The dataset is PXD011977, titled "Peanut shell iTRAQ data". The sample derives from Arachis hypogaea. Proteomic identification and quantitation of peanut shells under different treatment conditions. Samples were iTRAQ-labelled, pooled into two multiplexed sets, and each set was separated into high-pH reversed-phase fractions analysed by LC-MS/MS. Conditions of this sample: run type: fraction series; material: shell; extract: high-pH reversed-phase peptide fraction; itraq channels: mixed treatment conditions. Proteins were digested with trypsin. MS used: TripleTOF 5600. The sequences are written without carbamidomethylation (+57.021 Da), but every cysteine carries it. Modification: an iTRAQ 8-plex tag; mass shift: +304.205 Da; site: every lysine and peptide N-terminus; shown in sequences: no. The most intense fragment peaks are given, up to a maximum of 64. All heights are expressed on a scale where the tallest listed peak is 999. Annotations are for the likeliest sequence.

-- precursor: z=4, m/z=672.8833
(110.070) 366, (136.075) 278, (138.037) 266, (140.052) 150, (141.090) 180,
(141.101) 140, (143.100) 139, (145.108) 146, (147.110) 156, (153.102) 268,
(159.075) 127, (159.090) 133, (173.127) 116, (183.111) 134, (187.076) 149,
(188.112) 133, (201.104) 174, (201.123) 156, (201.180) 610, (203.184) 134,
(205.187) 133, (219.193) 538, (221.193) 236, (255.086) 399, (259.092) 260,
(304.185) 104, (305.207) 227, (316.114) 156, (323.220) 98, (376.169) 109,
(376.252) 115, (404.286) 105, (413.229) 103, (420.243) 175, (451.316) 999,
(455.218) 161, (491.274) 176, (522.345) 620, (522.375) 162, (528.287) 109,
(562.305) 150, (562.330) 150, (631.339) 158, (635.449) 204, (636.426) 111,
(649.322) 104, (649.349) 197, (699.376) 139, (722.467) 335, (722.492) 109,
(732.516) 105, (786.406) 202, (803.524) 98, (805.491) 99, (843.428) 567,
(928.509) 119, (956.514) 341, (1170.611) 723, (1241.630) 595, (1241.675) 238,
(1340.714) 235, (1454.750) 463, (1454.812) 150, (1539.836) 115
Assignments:
451.32	y1
522.35	y2
635.45	y3
722.47	y4
420.24	b1
491.27	b2
562.31	b3
649.35	b4
786.41	b5
843.43	b6
956.51	b7
528.29	b8^2+
1170.61	b9
1241.63	b10
1340.71	b11
699.38	b12^2+
1454.75	b13
631.34	b4-H2O
159.08	internal AS
173.13	internal LS-CO
183.11	internal LS-H2O
201.12	internal LS
110.07	imm. H
Leading candidate: DAASHGLVDAVGGLSQAISIAK
P(correct): 99%
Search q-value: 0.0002 | Precursor neutral mass: 2687.504 Da | Stretches of unproven order: L14-I18